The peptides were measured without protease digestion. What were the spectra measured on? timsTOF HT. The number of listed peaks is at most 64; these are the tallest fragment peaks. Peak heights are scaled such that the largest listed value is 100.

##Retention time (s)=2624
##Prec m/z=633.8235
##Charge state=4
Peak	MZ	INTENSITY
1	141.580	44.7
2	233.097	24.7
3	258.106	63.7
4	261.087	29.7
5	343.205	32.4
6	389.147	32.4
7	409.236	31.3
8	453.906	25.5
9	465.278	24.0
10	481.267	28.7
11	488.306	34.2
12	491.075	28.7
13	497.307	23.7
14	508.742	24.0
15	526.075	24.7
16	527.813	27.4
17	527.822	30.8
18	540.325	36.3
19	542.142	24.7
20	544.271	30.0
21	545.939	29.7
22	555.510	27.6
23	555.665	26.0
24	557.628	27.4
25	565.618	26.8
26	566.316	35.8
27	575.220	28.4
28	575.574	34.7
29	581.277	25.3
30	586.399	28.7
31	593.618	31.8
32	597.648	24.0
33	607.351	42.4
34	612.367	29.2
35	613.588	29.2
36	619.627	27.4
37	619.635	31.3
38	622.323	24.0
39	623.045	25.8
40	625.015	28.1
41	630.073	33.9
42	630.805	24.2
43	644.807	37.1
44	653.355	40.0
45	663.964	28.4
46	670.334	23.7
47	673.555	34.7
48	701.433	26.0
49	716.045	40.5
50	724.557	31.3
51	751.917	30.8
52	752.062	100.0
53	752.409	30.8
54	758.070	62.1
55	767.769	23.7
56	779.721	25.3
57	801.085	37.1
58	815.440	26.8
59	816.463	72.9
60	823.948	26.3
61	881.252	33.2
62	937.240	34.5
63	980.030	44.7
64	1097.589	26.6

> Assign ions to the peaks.
y5 586.399; y6 701.433; y7 816.463; y8(2+) 465.278; y14(2+) 815.440; y17(3+) 653.355; y19(3+) 758.070; y20(3+) 801.085; b2 261.087; b3 389.147; b4 575.220; b10(2+) 644.807; a2 233.097

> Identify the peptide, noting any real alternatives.
1. MEQWSQLKEQISDIDDAVRKL | almost certain

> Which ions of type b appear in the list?
b2, b3, b4 and b10.

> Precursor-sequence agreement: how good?
A theoretical m/z of 633.8245 puts the error at -1.6 ppm.

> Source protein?
Activated RNA polymerase II transcriptional coactivator p15 (Sub1, P11031), residues 107 to 127.